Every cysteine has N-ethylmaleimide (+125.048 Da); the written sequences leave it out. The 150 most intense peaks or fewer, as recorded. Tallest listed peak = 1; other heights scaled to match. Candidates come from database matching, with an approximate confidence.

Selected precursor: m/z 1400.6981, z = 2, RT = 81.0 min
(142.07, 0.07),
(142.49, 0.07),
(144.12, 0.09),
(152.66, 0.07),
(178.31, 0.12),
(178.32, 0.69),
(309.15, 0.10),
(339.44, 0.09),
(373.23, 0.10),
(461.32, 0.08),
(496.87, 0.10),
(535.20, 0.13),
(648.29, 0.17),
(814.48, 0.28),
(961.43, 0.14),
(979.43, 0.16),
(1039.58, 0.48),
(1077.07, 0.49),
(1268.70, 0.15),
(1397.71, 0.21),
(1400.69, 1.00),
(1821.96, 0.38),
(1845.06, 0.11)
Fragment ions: 535.20 [b_6]; 648.29 [b_7]; 814.48 [y_8]; 961.43 [b_10-H2O]; 979.43 [b_10]; 1039.58 [y_10]; 1077.07 [y_20 2+]; 1268.70 [y_12]; 1397.71 [y_13]; 1821.96 [y_17]
Putative peptide: SGSTSDLPSFPLDVETQPQPVTDGVVK (probable)
Mods: none | Formula: C122H194N30O45 | Mass error: +0.1 ppm | Share of listed intensity explained: 49% | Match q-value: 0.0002 | Stretches of unproven order: S1-D6, P8-F10, P11-V14, T16-Q17, P18-Q19, P20-K27

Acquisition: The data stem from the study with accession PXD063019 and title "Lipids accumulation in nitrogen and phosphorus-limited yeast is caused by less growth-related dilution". Species in the dataset: Yarrowia lipolytica and Rhodotorula toruloides. Sample conditions: strain: IFO0880; material: cells; method: label-free data-dependent acquisition, Orbitrap Fusion Lumos. Digested with trypsin. Fragmentation technique: HCD.